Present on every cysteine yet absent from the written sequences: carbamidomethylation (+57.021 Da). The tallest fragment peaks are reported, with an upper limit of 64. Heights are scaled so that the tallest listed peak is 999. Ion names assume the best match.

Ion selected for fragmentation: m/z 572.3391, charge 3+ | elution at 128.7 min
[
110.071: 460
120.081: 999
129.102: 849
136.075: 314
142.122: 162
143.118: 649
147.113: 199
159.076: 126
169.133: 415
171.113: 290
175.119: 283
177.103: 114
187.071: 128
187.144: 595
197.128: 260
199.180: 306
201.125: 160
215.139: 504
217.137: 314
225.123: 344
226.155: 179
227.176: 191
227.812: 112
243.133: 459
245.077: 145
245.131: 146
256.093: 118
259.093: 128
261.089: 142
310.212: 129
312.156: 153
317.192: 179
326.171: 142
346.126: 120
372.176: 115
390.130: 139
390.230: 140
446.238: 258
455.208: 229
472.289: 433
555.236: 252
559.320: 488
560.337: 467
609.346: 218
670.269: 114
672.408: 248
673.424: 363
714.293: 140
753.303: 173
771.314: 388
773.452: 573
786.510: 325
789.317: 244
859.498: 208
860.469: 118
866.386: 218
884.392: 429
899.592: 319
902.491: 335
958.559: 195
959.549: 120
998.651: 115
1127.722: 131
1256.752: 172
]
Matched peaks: y1 at 147.113, y3 at 390.230, y5 at 560.337, y6 at 673.424, y7 at 786.510, y8 at 899.592, y9 at 998.651, y10 at 1127.722, y11 at 1256.752, b2 at 215.139, y1-H2O at 129.102, b2-H2O at 197.128, b3-H2O at 310.212, a2 at 187.144, int(MEE) at 390.130
Ranking:
- LTLMEEVLLLGLKDK [99%]
Protein's organism: Mus musculus

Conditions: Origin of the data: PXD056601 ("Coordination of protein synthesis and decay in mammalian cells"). Source organism: Mus musculus. Enzyme: trypsin. Setup: Orbitrap Exploris 480, HCD.